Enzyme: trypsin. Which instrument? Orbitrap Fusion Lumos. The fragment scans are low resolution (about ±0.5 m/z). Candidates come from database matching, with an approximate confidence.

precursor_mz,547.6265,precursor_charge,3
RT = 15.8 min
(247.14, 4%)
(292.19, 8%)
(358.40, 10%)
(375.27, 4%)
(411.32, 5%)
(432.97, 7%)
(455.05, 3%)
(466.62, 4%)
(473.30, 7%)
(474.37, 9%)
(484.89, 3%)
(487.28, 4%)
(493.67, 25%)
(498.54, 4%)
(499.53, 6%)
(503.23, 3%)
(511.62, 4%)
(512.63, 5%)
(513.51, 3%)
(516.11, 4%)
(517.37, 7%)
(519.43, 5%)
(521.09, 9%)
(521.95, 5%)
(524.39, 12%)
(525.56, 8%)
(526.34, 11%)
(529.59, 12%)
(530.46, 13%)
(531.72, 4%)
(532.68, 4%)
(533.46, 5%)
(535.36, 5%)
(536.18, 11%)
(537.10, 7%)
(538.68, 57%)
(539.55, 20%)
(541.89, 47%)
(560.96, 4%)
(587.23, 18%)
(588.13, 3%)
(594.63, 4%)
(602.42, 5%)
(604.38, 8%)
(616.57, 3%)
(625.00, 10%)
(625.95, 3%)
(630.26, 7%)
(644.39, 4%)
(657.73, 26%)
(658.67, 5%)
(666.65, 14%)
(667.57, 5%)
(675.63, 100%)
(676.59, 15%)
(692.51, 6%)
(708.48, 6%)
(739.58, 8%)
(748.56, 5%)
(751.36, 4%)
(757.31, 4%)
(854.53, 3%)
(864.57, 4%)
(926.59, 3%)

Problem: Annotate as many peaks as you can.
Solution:
474.37: y4+
602.42: y5+ +K
358.40: y6++ +L
560.96: y9++ +FEE
625.00: y10++ +Q
675.63: y11++ +T
292.19: b2+ +YK
521.09: b4+ +TQ
926.59: b7+ +FEE
375.27: b3-H2O+
503.23: b4-H2O+
541.89: p-H2O+++

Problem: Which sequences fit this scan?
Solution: YKTQFEELKAQQK
Certainty: 99%

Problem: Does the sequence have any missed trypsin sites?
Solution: 2: after K2 and K9.

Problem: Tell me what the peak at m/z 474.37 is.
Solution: Peak at m/z 474.37, assigned y4+: the last 4 residues (AQQK), charge 1+.